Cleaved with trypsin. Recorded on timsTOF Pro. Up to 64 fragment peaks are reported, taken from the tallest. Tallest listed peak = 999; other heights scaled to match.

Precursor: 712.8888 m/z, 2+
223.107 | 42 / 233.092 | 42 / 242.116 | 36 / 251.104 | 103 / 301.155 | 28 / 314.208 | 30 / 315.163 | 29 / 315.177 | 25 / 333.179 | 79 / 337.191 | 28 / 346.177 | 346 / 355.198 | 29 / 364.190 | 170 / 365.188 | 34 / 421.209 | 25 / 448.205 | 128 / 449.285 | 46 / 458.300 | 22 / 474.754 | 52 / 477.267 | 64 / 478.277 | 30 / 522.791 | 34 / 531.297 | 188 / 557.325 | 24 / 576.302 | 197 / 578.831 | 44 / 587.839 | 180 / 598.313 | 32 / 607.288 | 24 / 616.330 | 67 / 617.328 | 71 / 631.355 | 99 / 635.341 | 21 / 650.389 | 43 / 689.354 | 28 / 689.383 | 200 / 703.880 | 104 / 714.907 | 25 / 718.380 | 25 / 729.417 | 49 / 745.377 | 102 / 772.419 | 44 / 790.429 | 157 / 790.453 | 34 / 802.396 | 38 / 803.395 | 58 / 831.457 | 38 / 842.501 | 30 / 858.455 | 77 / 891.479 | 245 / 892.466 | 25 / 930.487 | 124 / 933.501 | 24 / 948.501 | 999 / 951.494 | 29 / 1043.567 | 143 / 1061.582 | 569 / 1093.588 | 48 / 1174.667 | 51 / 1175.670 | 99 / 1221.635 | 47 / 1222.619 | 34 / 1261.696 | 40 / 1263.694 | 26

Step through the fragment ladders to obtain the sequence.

Precursor neutral mass is 1423.763 Da (m/z 712.8888, charge state 2+).

y series, C-terminal residue first, counted from water plus a proton (19.018):
y 333.179: +314.161 = a gap consistent with K + W
y 448.205: +115.026 = D
y 576.302: +128.097 = K
y 689.383: +113.081 = L/I
y 790.429: +101.046 = T
y 891.479: +101.050 = T
y 948.501: +57.022 = G
y 1061.582: +113.081 = L/I
y 1174.667: +113.085 = L/I
y 1261.696: +87.029 = S
Spacing between the final y ion and MH+: 163.07 = Y

In the b series, reading runs from the N-terminus and begins at a proton (1.007):
b2 251.104: +250.097 = a gap consistent with S + Y
b3 364.190: +113.086 = L/I
b4 477.267: +113.077 = L/I
b6 635.341: +158.074 = a gap consistent with A + S, or G + T
b 1221.635: +586.294 = an unresolved gap
From the final b ion to the full peptide (MH+, water subtracted): 185.12 = a gap consistent with G + K

From b 1221.635, y 333.179 and the neutral mass: 129.04 = E

From these steps alone: YSLLGTTLKDE[gap 185.12]. Any L could be I.

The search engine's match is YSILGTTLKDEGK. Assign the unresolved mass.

GK weighs 185.116, for the gap of 185.12.
Its calculated mass is 1423.756 Da, and the precursor gives 1423.763.

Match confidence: confident, 99%
Matched peaks:
| m/z | ion |
|---|---|
| 223.107 | a2 |
| 233.092 | b2-H2O |
| 251.104 | b2 |
| 314.208 | SIL internal |
| 315.163 | y3-H2O |
| 333.179 | y3 |
| 346.177 | b3-H2O |
| 364.190 | b3 |
| 448.205 | y4 |
| 474.754 | y9^2 |
| 477.267 | b4 |
| 531.297 | y10^2 |
| 576.302 | y5 |
| 578.831 | y11-H2O^2 |
| 587.839 | y11^2 |
| 617.328 | b6-H2O |
| 631.355 | y12^2 |
| 635.341 | b6 |
| 689.383 | y6 |
| 703.880 | p-H2O^2 |
| 718.380 | b7-H2O |
| 772.419 | y7-H2O |
| 790.429 | y7 |
| 831.457 | b8-H2O |
| 891.479 | y8 |
| 930.487 | y9-H2O |
| 948.501 | y9 |
| 1043.567 | y10-H2O |
| 1061.582 | y10 |
| 1174.667 | y11 |
| 1221.635 | b11 |
| 1261.696 | y12 |